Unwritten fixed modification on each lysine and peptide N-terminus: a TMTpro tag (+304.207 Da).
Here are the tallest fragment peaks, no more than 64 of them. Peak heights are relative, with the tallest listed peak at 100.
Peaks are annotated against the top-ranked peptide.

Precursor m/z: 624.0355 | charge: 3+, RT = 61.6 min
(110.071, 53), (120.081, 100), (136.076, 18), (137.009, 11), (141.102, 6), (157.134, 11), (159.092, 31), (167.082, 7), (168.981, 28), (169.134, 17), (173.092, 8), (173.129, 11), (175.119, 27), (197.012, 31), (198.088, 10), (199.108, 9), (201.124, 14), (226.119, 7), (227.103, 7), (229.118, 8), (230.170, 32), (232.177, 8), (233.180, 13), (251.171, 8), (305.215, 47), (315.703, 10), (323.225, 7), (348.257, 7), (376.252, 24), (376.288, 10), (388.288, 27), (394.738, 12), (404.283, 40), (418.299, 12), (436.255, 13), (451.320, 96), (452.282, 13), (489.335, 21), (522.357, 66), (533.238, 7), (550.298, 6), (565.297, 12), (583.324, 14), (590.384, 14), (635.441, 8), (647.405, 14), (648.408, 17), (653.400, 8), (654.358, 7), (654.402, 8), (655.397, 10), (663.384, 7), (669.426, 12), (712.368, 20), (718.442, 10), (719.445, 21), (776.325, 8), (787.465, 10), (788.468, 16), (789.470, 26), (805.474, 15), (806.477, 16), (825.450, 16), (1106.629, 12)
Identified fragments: 305.215 is tag ion, 348.257 is a1, 376.252 is b1, 451.320 is y1, 489.335 is b2, 522.357 is y2, 590.384 is b3, 647.405 is b4, 653.400 is y3, 718.442 is b5, 787.465 is b6-H2O, 805.474 is b6
Sequence: AITGASLADIMAK
How sure: secure, 99%
Alternative assignments: -
Modified residues: only the fixed ones | Monoisotopic mass: 1869.0891 Da | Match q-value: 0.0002 | Organism: Homo sapiens

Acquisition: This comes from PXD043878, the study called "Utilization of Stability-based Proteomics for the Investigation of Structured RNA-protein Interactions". Material from Homo sapiens was analysed. Recorded for this sample: strain: LNCaP; material: nuclear lysate. The proteins were cleaved with trypsin. Acquired on Orbitrap Exploris 480 with HCD.